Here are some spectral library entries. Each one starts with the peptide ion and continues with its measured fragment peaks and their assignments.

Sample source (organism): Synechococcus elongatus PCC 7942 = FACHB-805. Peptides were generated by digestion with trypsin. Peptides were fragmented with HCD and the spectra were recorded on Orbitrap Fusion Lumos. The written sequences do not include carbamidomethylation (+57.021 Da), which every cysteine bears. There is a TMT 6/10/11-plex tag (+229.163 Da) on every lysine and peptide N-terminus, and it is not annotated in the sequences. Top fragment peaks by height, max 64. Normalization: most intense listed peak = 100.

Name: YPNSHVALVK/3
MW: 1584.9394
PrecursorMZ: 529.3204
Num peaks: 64
110.071 100 immonium H
112.087 3
158.092 4
171.113 2 VA internal
173.150 2
175.119 18
179.093 3
185.129 2 AL internal
197.103 5 SH-CO internal
209.140 4 HV-CO internal
225.099 3 SH internal
229.167 2
230.171 21 cleaved tag
237.135 2 HV internal
245.647 2
257.161 7
299.136 3 PNS internal
302.668 3
328.169 2
337.179 2
356.165 3
365.239 3 a1
375.273 3
376.276 26 y1
391.711 6
392.202 8
393.234 20 b1
400.216 4
400.716 44
405.709 8 b5-H2O 2+
414.212 3
414.714 28 b5 2+
428.236 3
430.286 5
436.193 2 PNSH internal
447.314 3
448.302 2 y6 2+
450.251 3
464.247 8 b6 2+
474.340 2
475.344 27 y2
499.766 11 b7 2+
500.340 2
556.311 2 b8 2+
576.334 3 a3
588.429 22 y3
597.365 2 y9 2+
603.329 2
604.329 16 b3
637.386 2
658.462 5
659.466 55 y4
663.366 14 a4
673.350 11 b4-H2O
690.359 6
691.362 59 b4
715.414 2
757.532 2
758.534 15 y5
800.426 3 a5
828.420 7 b5
899.513 2
900.527 3
901.513 2
Certainty: 0.99

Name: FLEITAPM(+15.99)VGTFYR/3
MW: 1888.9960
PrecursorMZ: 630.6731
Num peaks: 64
120.081 10 immonium F
133.043 4
136.076 5 immonium Y
145.097 2
153.102 16
158.093 2 y1-NH3
175.119 13 y1
181.097 11
183.113 3
197.129 7
217.101 3 PM(+15.99)-CO internal
219.117 3
230.171 16 cleaved tag
245.096 30 PM(+15.99) internal
288.134 2
321.156 6 y2-NH3
338.182 4 y2
344.164 3 PM(+15.99)V internal
349.244 5 a1
376.690 2
377.239 17 b1
394.627 2
408.247 7
413.217 2
417.252 4
451.169 3
461.743 13 y8-CH4SO 2+
462.328 4 a2
468.225 2 y3-NH3
485.252 5 y3
490.323 25 b2
493.742 16 y8 2+
568.290 2 y4-H2O
586.299 6 y4
591.371 10 a3
618.362 3
619.366 100 b3
643.320 36 y5
704.455 6 a4
732.450 35 b4
737.404 2
742.389 36 y6
752.373 3
789.466 7
798.403 4
799.409 4
805.501 4 a5
808.399 2
815.487 26 b5-H2O
825.427 21 y7-CH4SO
832.510 2
833.498 29 b5
853.417 2
860.507 2
876.540 4 a6
886.524 7 b6-H2O
889.425 11 y7
895.455 3
904.535 14 b6
905.456 3
922.479 41 y8-CH4SO
986.479 12 y8
993.516 5 y9-CH4SO
1094.563 2 y10-CH4SO
Certainty: 0.99